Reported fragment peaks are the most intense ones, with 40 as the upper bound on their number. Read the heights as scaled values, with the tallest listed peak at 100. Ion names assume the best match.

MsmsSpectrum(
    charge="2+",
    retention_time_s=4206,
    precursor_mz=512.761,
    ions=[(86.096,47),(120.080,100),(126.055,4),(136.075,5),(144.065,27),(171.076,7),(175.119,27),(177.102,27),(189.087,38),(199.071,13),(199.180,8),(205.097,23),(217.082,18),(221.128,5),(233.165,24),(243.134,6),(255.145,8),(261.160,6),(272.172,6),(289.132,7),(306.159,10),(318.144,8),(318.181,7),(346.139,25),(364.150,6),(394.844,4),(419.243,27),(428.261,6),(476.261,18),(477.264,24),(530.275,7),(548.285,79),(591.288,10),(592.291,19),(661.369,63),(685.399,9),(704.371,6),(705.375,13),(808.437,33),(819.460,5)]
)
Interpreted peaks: immonium L/I = 86.096 | immonium F = 120.080 | y1 = 175.119 | a2 = 189.087 | b2-H2O = 199.071 | b2 = 217.082 | int FL-CO = 233.165 | int LE = 243.134 | int FL = 261.160 | y2-NH3 = 289.132 | y2 = 306.159 | b3-H2O = 346.139 | b3 = 364.150 | y3 = 419.243 | y4-H2O = 530.275 | y4 = 548.285 | y5 = 661.369 | y6 = 808.437
Best match: DTFLELMR
Confidence: very strong
Elemental formula: C45H73N11O14S
Theoretical neutral mass: 1023.5059 Da
Cleavages seen: 6 of 7
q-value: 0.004

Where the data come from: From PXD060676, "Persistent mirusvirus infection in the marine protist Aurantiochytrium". Enzymatic digestion was performed using trypsin. Mass spectrometer Orbitrap Fusion Lumos, fragmentation HCD.